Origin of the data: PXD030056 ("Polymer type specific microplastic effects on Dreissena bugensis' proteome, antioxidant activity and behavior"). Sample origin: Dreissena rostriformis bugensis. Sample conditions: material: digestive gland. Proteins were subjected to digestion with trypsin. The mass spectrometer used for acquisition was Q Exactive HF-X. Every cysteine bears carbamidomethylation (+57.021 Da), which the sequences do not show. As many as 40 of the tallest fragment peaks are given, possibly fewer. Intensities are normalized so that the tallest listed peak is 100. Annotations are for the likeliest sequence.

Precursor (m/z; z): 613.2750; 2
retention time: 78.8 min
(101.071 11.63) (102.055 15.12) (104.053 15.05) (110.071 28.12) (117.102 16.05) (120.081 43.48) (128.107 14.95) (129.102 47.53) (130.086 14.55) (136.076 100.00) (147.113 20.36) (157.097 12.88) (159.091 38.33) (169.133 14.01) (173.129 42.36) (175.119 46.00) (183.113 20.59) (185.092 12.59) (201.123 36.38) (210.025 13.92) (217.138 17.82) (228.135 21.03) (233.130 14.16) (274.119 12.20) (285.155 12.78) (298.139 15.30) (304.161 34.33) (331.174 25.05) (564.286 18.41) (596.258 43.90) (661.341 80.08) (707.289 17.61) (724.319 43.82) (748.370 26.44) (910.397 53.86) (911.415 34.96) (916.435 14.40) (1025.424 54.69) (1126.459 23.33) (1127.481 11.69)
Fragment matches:
mz,ion
175.12,y1 +R
596.26,y4 +NCF
724.32,y5 +Q
910.40,y6 +W
1025.42,y7 +D
201.12,b2 +VT
707.29,y5-NH3
183.11,b2-H2O
298.14,b3-H2O
173.13,a2
101.07,immonium Q
120.08,immonium F
159.09,immonium W
Peptide: VTDWQNCFR (secure)
Mods: only the fixed ones
Monoisotopic mass: 1224.5346 Da
Precursor mass error: +0.7 ppm
Cleavages seen: 5 of 8